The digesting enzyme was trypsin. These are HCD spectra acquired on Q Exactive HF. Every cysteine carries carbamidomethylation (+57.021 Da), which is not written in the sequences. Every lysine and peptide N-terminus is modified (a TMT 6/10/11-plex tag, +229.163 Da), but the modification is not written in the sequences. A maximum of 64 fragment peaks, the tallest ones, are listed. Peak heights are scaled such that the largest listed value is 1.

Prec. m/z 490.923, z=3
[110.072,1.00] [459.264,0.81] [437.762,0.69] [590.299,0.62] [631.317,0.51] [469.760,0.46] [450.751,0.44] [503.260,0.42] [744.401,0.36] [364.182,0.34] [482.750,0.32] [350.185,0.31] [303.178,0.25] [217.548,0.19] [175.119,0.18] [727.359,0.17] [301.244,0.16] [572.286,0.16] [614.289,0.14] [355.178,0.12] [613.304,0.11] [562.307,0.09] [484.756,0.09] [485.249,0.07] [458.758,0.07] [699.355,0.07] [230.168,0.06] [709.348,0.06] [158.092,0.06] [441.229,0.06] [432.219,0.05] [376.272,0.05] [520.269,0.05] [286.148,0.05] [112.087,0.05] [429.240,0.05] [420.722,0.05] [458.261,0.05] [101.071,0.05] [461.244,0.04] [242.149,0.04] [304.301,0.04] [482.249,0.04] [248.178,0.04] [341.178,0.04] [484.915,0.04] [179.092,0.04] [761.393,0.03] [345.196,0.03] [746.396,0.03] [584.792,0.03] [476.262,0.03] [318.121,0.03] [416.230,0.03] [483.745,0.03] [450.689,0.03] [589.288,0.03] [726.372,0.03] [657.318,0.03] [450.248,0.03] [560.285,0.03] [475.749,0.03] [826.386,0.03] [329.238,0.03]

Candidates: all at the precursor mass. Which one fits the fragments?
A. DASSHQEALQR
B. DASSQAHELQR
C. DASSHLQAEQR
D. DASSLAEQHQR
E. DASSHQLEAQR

Option C. b and y ions matched in the spectrum: 12 for A, 9 for B, 16 for C, 9 for D and 12 for E.

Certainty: 99%
Ions assigned: y1 = 175.119, y2 = 303.178, y3 = 432.219, y5 = 631.317, y6 = 744.401, y7^2 = 441.229, b1 = 345.196, b2 = 416.230, b3 = 503.260, b4 = 590.299, b5 = 727.359, b5^2 = 364.182, b6^2 = 420.722, b7^2 = 484.756, b8^2 = 520.269, b9^2 = 584.792, y1-17 = 158.092, y2-17 = 286.148, y5-18 = 613.304, y5-17 = 614.289, b4-18 = 572.286, b5-18 = 709.348, b5-18^2 = 355.178, b7-18^2 = 475.749, a4 = 562.307, parent-18^3 = 484.915, parent-17^3 = 485.249, internal LQ = 242.149, internal HLQA = 450.248, immonium Q = 101.071, immonium H = 110.072, immonium R-17 = 112.087, whole tag = 230.168